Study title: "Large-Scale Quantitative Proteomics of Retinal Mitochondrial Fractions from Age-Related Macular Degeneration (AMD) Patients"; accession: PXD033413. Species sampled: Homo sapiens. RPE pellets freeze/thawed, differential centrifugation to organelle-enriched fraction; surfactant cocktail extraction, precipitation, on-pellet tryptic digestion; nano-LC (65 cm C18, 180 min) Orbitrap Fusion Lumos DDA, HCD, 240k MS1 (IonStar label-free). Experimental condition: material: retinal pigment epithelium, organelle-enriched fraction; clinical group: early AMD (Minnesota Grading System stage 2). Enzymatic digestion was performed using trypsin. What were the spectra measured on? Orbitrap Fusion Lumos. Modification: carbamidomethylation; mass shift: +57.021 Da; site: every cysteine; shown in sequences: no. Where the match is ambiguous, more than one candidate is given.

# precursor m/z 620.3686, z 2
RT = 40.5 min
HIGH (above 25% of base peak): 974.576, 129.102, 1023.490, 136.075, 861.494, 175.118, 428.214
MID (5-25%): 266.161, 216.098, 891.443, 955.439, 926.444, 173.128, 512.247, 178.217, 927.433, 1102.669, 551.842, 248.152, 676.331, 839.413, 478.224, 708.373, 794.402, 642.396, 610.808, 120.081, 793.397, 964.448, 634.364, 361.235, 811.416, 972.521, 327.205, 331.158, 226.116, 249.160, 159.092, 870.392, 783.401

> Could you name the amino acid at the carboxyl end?
Arginine, i.e. R.

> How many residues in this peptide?
The peptide is 10 residues long.

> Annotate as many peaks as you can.
175.118 → y1
634.364 → y5
861.494 → y7
974.576 → y8
1102.669 → y9
551.842 → y9++
266.161 → b2
248.152 → b2-H2O
361.235 → b3-H2O
120.081 → imm. F

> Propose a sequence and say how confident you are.
HKLQVFQALR
Confidence: almost certain

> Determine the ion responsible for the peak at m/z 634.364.
m/z 634.364 is due to y5, that is, the last 5 residues (FQALR), charge 1+.

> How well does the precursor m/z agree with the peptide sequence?
The computed m/z is 620.3697; the error is therefore -1.7 ppm.

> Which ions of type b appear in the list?
b2.

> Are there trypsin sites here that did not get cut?
1, C-terminal to K2.